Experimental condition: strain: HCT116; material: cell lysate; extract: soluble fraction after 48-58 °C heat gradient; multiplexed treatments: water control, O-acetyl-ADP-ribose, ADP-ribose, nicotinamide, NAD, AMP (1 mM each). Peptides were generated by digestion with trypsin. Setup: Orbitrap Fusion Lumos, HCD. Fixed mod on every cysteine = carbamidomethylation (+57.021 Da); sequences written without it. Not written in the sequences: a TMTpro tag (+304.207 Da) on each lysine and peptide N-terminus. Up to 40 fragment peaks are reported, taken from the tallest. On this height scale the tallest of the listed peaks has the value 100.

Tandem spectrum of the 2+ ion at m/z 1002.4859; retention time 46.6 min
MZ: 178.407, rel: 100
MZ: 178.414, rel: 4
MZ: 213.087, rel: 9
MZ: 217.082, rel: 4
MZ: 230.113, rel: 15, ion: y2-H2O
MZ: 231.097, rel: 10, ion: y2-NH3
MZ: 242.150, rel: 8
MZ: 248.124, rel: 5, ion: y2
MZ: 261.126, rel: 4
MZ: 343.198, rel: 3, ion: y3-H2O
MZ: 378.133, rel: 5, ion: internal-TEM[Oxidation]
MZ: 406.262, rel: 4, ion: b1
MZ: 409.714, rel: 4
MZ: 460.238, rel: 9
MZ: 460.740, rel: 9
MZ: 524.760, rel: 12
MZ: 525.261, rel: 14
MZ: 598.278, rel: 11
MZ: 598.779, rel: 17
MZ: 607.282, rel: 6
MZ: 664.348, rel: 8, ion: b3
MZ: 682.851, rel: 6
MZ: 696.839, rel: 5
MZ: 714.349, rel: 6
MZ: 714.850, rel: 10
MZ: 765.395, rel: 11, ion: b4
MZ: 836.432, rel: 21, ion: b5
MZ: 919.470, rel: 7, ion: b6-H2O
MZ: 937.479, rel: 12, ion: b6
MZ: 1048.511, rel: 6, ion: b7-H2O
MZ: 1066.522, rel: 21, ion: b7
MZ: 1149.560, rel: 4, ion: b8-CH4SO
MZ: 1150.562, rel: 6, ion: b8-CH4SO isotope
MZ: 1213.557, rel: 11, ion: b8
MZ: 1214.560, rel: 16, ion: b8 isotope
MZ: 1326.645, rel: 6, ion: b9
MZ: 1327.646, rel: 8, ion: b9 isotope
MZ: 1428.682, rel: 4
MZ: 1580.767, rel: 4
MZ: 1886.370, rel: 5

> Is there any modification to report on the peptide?
Yes. Modification(s): oxidation on M8.

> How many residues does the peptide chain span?
The peptide is 15 residues long.

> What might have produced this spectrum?
TEETATEM[Oxidation]LTSELQT
Reliability: 99%